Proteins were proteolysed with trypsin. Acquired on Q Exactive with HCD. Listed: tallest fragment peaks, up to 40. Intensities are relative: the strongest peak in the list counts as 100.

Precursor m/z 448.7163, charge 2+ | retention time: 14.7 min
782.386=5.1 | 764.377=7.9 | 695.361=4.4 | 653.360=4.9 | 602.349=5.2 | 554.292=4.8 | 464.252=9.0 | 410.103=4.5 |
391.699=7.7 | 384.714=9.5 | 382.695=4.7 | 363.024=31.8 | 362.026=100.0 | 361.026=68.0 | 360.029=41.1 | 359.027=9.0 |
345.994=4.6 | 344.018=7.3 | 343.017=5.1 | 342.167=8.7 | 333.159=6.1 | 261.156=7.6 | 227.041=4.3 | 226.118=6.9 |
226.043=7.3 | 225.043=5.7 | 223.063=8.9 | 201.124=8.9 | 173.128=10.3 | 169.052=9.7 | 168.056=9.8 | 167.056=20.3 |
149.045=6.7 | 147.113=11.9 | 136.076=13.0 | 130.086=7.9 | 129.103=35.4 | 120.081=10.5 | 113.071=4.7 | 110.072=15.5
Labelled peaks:
y1 147.113
y2 261.156
y5 602.349
b3 410.103
y1-H2O 129.103
y1-NH3 130.086
Ranking:
* M[+15.9949]M[+15.9949]DLINK (confidence 0.90)
Modified residues: oxidation on M1 and oxidation on M2; Intensity explained: 13%; Neutral mass: 895.418 Da; Order taken from the database: none